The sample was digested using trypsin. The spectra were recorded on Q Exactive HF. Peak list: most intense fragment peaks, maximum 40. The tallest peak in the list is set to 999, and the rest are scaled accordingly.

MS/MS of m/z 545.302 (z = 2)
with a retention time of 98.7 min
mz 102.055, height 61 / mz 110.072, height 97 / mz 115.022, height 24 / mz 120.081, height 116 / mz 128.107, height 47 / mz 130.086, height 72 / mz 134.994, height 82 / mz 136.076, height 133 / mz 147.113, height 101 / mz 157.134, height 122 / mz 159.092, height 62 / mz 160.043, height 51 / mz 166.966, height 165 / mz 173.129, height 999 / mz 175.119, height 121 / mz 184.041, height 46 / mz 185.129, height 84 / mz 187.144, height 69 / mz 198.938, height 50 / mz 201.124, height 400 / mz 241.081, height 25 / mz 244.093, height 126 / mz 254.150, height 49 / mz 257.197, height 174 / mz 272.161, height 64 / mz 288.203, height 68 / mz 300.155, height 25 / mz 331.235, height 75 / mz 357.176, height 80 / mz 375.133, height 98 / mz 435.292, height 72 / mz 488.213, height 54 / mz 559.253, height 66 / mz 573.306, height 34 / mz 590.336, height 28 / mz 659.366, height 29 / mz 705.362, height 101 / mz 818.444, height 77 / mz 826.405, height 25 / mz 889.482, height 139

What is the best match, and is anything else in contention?
1. SLALDQMLAK, probability 0.99

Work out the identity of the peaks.
147.113 y1
331.235 y3
590.336 y5
705.362 y6
818.444 y7
889.482 y8
201.124 b2
272.161 b3
130.086 y1-17
573.306 y5-17
254.150 b3-18
173.129 a2
157.134 int. LA-28
185.129 int. LA
244.093 int. DQ
300.155 int. ALD
357.176 int. LDQ
375.133 int. DQM

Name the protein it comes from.
Putative microtubule-actin cross-linking factor 1-like isoform x4 (A0A4D5RZQ3), residues 6244 to 6253 (other genes whose proteins hold it: 2).

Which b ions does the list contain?
b2 and b3.